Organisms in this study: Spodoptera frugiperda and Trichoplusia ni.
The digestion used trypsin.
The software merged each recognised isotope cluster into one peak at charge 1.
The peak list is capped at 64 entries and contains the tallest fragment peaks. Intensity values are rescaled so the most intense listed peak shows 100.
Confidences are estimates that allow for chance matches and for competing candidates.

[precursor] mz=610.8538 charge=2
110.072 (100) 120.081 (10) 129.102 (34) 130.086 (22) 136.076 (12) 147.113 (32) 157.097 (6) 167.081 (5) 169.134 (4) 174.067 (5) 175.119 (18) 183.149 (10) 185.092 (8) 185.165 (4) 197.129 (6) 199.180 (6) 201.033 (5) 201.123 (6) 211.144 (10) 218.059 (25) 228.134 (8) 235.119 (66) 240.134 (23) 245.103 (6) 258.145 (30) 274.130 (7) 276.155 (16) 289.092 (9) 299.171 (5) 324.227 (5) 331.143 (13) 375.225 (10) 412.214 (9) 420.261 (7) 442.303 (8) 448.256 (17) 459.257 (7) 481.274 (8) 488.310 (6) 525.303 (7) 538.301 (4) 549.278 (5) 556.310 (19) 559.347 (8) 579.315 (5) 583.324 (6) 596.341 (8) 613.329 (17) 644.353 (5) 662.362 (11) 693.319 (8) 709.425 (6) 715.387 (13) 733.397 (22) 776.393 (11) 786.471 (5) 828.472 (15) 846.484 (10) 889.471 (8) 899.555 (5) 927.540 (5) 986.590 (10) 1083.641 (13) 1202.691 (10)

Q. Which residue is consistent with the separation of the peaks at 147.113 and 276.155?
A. The gap amounts to 129.042; the matching residue is glutamate (E) at residue mass 129.043.

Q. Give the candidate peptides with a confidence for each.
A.
1) HPSLNIALVEK	99%

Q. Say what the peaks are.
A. 110.072 is immonium H; 129.102 is y1-H2O; 130.086 is y1-NH3; 147.113 is y1; 157.097 is int. PS-CO; 167.081 is int. PS-H2O; 185.092 is int. PS; 201.123 is int. SL; 228.134 is int. LN; 235.119 is b2; 258.145 is y2-H2O; 276.155 is y2; 299.171 is int. NIA; 375.225 is y3; 488.310 is y4; 525.303 is int. PSLNI; 549.278 is b5; 559.347 is y5; 596.341 is int. PSLNIA; 644.353 is b6-H2O; 662.362 is b6; 715.387 is b7-H2O; 733.397 is b7; 786.471 is y7; 828.472 is b8-H2O; 846.484 is b8; 899.555 is y8; 927.540 is b9-H2O; 986.590 is y9; 1083.641 is y10

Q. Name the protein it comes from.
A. L-2-hydroxyglutarate dehydrogenase, mitochondrial (SFRICE_008717, A0A2H1VZC4, Spodoptera frugiperda), residues 86 to 96; it is shared, with other genes numbering 1.

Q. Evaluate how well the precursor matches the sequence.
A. The deviation from the calculated m/z of 610.8535 is +0.5 ppm.

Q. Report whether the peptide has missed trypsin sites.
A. Missed sites: 0.

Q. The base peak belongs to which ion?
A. At m/z 110.072: immonium H, corresponding to the immonium ion of histidine.